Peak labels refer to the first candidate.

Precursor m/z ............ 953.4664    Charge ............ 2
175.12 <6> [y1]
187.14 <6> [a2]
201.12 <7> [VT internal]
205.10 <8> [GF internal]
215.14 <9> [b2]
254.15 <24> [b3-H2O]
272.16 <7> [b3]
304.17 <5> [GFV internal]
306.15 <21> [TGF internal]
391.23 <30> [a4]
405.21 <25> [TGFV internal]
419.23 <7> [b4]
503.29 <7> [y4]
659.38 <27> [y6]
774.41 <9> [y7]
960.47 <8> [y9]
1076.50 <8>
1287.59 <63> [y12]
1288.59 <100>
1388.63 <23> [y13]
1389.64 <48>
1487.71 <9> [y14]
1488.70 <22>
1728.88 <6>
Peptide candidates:
- LTGFVTPDDADDGVNLTR	secure, 99%
Modifications: none | Error: +3.5 ppm | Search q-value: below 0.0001 | Stretches of unproven order: L1-T2, P7-D9, A10-D11, G13-V14, N15-T17

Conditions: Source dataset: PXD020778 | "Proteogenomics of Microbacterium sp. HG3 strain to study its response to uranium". The material is from Microbacterium sp. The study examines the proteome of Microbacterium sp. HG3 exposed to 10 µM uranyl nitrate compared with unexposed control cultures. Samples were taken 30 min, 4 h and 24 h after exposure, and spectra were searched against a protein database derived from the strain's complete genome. Sample details: strain: HG3. The proteins underwent trypsin digestion. The mass spectrometer was Q Exactive HF.